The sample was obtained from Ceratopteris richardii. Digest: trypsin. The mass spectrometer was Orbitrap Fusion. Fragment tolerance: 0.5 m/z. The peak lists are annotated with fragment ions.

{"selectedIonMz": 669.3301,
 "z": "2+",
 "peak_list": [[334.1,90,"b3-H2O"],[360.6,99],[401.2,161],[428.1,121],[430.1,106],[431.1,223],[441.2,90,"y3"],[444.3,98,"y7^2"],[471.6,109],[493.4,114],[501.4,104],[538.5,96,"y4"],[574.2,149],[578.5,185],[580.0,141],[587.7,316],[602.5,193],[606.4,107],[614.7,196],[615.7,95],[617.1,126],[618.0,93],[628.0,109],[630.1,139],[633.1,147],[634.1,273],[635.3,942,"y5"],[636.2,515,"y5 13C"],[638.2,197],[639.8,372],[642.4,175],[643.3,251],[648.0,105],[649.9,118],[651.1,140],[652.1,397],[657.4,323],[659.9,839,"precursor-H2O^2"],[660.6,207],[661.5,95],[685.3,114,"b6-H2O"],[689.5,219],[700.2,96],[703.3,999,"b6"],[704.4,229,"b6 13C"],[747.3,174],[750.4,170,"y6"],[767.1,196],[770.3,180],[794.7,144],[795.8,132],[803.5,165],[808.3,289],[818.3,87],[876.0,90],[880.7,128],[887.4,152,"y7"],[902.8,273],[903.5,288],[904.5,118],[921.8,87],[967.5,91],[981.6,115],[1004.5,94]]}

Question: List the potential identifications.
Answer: STYVHDPPFFK [99%]

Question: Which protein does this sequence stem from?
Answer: Aconitate hydratase (KP509_20G029300, A0A8T2SEQ8), residues 733 to 743; the same sequence is also encoded elsewhere (other genes: 1).